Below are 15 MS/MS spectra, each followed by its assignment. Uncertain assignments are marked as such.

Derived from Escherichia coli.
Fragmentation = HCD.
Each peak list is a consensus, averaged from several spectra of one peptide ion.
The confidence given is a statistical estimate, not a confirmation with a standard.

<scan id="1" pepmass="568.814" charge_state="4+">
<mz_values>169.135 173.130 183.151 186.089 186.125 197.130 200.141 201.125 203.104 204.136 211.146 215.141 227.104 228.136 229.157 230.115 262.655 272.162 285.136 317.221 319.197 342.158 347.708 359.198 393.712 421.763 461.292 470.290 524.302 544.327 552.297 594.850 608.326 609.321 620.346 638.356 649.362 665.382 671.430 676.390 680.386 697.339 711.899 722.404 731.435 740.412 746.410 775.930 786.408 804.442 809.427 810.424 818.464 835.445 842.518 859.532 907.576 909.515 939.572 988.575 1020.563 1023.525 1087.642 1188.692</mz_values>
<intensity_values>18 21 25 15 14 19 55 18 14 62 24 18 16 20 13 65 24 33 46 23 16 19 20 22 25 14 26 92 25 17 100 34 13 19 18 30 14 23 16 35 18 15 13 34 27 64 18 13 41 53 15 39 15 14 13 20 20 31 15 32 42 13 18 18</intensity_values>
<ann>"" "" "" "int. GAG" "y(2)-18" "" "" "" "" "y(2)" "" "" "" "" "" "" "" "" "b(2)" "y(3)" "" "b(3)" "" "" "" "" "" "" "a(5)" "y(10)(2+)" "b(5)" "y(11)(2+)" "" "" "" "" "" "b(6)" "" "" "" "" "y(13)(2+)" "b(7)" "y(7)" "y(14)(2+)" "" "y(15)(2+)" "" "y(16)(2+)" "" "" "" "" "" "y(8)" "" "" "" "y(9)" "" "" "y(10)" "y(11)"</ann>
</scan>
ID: FHGPIIGAGAYTVEKAETLIGK, probability 99%
Protein: N-ethylmaleimide reductase (nemA, P77258)
Position in protein: 294-315

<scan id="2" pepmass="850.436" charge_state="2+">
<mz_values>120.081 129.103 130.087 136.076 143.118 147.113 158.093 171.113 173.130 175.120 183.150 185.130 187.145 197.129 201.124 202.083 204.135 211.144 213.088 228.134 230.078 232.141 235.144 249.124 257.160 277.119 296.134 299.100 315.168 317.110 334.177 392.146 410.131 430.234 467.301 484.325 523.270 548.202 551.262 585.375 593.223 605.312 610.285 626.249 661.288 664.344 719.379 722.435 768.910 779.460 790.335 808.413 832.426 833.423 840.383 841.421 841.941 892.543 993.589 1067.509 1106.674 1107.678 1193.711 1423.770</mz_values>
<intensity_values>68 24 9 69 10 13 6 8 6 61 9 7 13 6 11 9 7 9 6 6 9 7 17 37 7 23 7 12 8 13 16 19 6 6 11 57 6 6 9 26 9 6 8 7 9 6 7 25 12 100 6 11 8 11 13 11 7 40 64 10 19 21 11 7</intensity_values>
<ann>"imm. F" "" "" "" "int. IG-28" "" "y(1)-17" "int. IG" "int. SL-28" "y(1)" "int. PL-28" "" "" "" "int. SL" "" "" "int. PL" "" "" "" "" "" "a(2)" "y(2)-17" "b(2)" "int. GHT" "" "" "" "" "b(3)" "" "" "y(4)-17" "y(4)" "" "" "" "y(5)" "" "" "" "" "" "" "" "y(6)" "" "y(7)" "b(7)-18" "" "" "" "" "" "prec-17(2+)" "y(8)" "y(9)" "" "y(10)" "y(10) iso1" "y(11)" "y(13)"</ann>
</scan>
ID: FEDN[Deamidated]SLTIGHTPLVR, probability 99%
Protein: Cysteine synthase A (cysK, P0ABK5)
Position in protein: 5-19

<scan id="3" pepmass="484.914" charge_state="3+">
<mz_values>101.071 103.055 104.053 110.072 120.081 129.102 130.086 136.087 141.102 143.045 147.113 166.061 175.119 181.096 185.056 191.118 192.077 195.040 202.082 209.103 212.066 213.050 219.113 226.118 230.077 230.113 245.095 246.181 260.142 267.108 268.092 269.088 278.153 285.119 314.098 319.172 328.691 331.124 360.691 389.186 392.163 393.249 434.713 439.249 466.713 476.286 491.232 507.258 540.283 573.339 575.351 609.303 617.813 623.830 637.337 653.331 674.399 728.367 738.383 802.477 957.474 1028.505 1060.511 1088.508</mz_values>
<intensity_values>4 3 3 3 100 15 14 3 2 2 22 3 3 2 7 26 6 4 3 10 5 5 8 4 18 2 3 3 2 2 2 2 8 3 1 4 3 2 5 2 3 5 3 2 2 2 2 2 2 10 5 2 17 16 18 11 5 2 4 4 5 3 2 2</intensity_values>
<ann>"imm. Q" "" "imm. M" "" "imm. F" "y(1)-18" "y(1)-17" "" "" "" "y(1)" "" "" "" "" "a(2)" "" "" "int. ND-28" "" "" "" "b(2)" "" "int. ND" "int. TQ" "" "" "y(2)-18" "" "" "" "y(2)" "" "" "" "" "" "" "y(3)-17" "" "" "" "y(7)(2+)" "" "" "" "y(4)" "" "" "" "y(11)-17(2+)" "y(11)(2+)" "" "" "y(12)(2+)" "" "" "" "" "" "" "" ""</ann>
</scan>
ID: FAGANDRLTTQMK, probability 99%
Protein: Carbamoyl phosphate synthase large chain (carB, P00968)
Position in protein: 367-379

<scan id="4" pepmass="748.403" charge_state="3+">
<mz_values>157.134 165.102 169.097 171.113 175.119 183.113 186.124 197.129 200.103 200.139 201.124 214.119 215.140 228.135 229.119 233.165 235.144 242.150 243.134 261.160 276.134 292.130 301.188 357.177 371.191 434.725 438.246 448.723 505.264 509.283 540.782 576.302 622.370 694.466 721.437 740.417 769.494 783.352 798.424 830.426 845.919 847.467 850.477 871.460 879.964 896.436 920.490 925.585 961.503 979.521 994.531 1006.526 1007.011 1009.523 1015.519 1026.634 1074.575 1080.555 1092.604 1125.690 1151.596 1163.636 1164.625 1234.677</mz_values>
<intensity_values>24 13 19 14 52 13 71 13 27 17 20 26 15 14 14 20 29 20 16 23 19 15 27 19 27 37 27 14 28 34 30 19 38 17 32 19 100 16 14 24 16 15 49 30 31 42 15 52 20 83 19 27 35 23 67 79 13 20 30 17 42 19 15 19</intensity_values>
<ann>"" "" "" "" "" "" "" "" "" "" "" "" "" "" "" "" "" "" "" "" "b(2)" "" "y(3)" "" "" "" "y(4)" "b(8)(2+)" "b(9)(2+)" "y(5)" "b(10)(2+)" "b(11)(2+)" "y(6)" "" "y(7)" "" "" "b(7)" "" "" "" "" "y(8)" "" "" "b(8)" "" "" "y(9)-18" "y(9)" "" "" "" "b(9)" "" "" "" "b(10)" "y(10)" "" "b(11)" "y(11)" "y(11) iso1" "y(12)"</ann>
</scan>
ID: FQQAHNGILAAIEEVIAHGPK, probability 99%
Protein: D-malate dehydrogenase [decarboxylating] (dmlA, P76251)
Position in protein: 318-338

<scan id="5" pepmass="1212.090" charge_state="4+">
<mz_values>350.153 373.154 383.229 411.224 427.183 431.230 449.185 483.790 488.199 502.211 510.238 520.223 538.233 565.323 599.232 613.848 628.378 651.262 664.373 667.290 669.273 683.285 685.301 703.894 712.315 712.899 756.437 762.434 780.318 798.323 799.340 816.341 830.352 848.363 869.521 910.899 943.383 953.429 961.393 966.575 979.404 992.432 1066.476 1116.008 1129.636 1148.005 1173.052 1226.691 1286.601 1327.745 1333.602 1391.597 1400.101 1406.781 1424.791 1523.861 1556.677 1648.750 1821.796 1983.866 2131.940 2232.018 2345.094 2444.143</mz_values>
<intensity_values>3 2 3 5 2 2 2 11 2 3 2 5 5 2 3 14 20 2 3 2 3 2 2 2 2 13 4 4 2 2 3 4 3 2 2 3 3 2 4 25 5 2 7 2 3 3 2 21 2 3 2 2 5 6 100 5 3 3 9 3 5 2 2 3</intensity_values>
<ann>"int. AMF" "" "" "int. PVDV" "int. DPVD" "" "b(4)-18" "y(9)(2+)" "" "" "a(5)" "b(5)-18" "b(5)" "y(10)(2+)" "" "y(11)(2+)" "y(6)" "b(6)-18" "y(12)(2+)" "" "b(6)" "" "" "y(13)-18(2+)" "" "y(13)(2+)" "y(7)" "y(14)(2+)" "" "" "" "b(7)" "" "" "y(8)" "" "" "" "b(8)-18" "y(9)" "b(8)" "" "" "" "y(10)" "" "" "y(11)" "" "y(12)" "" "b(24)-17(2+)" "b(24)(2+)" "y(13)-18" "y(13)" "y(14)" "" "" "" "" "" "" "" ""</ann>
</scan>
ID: FMSTAMFYPC[Carbamidomethyl]NYGYINHTLSLDGDPVDVLVPTPYPLQPGSVIR, probability 90%
Protein: Inorganic pyrophosphatase (ppa, P0A7A9)
Position in protein: 45-87

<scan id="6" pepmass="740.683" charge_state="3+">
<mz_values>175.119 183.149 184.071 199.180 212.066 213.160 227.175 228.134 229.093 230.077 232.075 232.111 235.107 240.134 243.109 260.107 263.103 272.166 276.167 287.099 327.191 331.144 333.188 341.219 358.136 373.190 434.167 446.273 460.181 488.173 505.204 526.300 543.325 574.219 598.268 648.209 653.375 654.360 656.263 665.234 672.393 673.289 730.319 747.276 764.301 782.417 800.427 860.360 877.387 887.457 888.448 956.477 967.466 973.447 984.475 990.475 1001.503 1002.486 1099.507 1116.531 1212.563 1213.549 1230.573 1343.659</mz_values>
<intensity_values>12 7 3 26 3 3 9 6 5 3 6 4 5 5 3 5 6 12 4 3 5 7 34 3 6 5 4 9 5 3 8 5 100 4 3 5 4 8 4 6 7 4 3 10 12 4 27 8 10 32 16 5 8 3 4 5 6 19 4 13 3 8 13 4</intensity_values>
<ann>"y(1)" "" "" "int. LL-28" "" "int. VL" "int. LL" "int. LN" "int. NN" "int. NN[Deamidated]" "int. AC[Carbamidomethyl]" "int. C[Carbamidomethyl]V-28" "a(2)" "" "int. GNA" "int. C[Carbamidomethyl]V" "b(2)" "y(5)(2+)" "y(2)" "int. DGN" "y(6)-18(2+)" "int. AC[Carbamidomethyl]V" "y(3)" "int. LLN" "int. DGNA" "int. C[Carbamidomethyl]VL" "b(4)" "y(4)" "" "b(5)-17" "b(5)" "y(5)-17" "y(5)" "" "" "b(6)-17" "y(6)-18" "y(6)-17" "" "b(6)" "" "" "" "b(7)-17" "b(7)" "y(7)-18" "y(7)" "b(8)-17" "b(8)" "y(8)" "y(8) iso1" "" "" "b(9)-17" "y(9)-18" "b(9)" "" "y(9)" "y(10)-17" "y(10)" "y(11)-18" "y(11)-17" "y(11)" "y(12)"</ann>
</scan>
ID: FDGNAC[Carbamidomethyl]VLLNNN[Deamidated]SEQPIGTR, probability 50%; alternatively FDGNAC[Carbamidomethyl]VLLNN[Deamidated]NSEQPIGTR, probability 45%
Protein: Large ribosomal subunit protein uL14 (rplN, P0ADY3)
Position in protein: 79-98

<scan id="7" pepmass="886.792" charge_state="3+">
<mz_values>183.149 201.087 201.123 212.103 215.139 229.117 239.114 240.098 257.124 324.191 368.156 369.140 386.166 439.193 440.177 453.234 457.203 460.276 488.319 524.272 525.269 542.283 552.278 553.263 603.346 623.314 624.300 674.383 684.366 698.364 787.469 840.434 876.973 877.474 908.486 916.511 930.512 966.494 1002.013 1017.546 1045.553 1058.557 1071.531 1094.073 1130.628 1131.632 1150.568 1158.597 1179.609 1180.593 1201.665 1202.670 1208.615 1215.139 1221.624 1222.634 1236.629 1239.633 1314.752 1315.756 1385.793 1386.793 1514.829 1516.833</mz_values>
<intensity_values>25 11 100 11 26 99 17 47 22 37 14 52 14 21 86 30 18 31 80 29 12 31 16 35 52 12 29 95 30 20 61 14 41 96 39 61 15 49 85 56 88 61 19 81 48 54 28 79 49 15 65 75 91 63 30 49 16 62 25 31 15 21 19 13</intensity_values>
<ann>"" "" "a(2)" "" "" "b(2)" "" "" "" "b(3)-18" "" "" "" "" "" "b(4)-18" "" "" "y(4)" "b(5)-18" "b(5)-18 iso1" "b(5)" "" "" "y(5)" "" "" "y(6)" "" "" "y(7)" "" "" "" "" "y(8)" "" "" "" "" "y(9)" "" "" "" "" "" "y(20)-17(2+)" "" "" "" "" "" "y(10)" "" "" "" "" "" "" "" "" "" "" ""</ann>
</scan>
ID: EVLEALANERN[Deamidated]PLYEEIADVTIR, probability 60%; alternatively EVLEALAN[Deamidated]ERNPLYEEIADVTIR, probability 25%
Protein: Shikimate kinase 1 (aroK, P0A6D7)
Position in protein: 131-153

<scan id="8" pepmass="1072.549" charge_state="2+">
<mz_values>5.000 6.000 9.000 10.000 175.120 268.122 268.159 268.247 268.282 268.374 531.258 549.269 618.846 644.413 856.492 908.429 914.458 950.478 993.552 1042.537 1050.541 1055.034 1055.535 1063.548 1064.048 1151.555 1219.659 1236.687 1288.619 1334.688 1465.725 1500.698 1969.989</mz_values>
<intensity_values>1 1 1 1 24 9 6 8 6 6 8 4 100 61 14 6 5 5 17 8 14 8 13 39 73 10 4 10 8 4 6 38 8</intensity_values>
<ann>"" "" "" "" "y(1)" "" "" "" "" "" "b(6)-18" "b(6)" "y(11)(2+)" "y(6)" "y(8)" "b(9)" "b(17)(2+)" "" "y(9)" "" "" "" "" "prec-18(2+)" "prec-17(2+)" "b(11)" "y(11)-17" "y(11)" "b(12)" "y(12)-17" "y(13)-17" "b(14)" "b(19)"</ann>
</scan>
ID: GAYGTVIMDSRHPDTLLAAR, probability 90%
Protein: Glutamine--fructose-6-phosphate aminotransferase [isomerizing] (glmS, P17169)
Position in protein: 155-174

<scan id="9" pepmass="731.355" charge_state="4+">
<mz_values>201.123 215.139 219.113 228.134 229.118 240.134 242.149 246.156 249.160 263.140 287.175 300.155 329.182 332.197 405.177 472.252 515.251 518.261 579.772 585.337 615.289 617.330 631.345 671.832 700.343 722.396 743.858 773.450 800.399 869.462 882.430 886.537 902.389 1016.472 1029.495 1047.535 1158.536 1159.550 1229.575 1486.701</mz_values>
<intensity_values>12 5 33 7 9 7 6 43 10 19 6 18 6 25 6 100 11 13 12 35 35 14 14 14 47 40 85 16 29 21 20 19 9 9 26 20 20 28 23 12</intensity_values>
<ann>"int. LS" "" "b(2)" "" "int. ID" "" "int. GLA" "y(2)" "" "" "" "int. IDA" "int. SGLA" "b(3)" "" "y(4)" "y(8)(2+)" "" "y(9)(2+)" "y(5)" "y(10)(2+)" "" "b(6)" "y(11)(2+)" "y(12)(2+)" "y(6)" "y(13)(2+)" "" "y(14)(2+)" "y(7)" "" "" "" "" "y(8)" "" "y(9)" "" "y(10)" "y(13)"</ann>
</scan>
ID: FAIIDAVN[Deamidated]GEEYLSGLAEC[Carbamidomethyl]FHLPEAR, probability 99%
Protein: Acetate kinase (ackA, P0A6A3)
Position in protein: 18-43

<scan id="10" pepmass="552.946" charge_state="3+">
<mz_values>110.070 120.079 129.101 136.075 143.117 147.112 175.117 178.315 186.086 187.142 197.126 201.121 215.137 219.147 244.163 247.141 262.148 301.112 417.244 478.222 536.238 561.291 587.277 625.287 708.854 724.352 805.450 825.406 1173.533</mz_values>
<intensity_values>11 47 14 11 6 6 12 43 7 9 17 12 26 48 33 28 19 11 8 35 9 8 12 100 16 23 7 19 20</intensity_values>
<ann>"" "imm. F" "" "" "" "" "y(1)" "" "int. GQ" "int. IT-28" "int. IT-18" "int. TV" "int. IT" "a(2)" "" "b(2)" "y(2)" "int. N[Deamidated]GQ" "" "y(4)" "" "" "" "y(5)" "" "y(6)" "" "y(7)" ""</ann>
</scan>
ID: FVITAN[Deamidated]GQTVFSESR, probability 99%
Protein: Phosphoribosylformylglycinamidine synthase (purL, P15254)
Position in protein: 964-978

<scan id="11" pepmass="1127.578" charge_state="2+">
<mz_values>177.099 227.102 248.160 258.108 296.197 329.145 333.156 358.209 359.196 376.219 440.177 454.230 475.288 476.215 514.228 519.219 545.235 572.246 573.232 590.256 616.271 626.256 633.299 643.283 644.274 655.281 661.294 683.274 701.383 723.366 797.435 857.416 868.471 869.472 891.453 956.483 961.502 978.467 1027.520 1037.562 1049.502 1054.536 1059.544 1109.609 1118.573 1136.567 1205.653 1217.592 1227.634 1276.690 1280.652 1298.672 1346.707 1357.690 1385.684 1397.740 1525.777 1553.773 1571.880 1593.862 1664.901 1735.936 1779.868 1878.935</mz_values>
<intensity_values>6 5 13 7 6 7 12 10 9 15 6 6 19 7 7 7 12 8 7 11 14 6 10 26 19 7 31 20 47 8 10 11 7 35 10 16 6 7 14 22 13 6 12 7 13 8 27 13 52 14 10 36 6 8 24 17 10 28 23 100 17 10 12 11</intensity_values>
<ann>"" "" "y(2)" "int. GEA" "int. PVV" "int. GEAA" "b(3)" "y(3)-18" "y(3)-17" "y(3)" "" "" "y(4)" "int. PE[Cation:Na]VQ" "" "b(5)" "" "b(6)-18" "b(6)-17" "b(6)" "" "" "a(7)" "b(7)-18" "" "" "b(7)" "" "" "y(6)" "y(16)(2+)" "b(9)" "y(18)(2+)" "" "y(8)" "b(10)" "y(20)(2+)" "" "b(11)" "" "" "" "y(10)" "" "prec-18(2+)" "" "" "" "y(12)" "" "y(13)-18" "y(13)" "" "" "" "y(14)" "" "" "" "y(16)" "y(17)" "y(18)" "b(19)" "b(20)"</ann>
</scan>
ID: FGQGEAAPVVAPAPAPAPEVQTK plus a sodium ion in place of a proton (+21.982 Da), site not determined, probability 99%
Protein: Outer membrane protein A (ompA, P0A910)
Position in protein: 191-213

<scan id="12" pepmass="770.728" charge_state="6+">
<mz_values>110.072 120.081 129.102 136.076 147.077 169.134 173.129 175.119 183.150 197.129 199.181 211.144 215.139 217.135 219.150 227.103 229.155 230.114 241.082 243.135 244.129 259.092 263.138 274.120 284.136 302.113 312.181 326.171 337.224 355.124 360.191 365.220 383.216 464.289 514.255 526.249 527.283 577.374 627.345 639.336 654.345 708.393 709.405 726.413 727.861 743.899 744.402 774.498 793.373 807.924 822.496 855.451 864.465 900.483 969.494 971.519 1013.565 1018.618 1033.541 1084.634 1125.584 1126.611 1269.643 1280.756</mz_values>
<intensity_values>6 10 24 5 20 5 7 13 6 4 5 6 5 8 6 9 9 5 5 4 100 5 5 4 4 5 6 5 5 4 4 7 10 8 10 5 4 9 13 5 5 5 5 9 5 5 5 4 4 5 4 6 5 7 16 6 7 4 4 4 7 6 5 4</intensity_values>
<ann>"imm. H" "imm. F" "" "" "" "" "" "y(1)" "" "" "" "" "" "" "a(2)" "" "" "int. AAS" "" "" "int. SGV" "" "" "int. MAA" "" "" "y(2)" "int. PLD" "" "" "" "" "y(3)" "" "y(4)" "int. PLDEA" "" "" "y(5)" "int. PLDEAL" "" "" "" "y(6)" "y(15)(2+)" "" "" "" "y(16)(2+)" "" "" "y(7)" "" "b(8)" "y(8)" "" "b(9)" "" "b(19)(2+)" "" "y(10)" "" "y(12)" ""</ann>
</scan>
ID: FVKPLDEALILEMAASHEALVTVEENAIMGGAGSGVNEVLMAHR, probability 90%
Protein: 1-deoxy-D-xylulose-5-phosphate synthase (dxs, P77488)
Position in protein: 534-577

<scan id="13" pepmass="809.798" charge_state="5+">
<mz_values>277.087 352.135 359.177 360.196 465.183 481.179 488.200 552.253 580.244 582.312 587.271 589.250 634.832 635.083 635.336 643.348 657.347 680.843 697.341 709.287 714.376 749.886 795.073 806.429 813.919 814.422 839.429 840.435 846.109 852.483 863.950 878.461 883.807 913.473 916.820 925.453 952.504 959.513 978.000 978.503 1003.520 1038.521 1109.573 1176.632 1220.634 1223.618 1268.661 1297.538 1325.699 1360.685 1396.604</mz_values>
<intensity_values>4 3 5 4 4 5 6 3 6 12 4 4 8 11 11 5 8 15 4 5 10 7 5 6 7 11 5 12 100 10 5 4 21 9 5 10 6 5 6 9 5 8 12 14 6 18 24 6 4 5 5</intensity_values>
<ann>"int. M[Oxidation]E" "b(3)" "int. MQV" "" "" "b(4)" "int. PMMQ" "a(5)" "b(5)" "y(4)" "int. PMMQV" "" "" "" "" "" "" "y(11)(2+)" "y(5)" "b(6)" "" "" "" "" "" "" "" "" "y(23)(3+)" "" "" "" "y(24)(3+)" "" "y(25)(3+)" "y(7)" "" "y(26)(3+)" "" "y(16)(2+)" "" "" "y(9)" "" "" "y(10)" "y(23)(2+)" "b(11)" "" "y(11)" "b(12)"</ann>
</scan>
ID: GFM[Oxidation]EVETPMMQVIPGGAAARPFITHHNALDLDMYLR, probability 90%
Protein: Lysine--tRNA ligase (lysS, P0A8N3)
Position in protein: 202-237

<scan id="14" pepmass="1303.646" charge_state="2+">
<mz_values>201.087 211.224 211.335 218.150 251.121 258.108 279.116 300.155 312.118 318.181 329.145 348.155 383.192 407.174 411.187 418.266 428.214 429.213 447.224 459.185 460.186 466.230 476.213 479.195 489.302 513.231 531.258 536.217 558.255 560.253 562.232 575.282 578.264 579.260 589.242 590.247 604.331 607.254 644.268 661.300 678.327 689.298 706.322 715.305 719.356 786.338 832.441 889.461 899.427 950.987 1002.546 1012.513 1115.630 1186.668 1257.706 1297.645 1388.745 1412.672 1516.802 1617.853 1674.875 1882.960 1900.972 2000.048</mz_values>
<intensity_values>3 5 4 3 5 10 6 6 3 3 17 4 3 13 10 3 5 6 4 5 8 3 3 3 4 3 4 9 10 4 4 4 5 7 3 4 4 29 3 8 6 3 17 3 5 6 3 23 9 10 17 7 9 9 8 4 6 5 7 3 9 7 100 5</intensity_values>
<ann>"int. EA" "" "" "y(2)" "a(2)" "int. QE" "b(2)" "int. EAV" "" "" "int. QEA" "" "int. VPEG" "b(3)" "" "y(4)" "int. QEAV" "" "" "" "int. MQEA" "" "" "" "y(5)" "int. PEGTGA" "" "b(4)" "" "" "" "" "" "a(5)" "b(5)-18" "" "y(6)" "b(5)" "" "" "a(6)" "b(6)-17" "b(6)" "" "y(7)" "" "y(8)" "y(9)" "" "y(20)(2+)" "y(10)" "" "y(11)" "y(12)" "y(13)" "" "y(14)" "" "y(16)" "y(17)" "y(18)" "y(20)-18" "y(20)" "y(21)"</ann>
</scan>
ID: FMQEAVPEGTGAMAAIIGLDDASIAK, probability 99%
Protein: Malonyl CoA-acyl carrier protein transacylase (fabD, P0AAI9)
Position in protein: 120-145

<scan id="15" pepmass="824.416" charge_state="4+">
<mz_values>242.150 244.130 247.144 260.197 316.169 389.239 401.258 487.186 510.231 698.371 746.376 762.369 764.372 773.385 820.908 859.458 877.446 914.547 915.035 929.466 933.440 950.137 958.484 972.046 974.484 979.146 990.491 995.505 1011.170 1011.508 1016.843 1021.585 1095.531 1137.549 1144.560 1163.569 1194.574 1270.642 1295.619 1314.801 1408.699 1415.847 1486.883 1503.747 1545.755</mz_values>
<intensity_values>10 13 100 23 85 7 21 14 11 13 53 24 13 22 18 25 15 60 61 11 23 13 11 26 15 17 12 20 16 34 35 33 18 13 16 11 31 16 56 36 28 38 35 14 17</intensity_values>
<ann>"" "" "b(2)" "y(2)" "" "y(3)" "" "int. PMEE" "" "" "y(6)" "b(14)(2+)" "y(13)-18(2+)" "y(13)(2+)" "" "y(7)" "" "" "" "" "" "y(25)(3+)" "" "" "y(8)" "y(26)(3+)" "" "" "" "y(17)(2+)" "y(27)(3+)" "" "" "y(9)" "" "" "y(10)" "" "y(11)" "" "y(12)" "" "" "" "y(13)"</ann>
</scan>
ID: FVLSN[Deamidated]GHGSM[Oxidation]LIYSLLHLTGYDLPMEELK, probability 99%
Protein: Transketolase 1 (tktA, P27302)
Position in protein: 60-88